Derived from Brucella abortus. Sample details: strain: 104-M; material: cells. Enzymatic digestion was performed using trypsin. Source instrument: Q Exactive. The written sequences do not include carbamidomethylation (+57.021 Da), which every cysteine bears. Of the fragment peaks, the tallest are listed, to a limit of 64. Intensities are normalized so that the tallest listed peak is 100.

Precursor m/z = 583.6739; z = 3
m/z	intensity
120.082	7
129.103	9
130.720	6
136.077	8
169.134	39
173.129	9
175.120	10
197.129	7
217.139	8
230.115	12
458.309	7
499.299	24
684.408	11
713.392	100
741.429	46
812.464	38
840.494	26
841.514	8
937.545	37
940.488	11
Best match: RTGAIVDVPVGPELLGR
How sure: 99%
PTMs: none
Elemental formula: C77H133N23O23
Matched intensity: 84%
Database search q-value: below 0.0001
From protein: ATP synthase subunit alpha (atpA, Q57B86)
Residues: 90-106
Species: Brucella abortus
Order not fixed by the main ion series: R1-I5, V6-D7, P12-E13, L14-G16
Peak annotations: int(VP-CO) = 169.134; y1 = 175.120; int(VP) = 197.129; int(TGA) = 230.115; y4 = 458.309; b5 = 499.299; y6 = 684.408; b7 = 713.392; y7 = 741.429; b8 = 812.464; y8 = 840.494; y9 = 937.545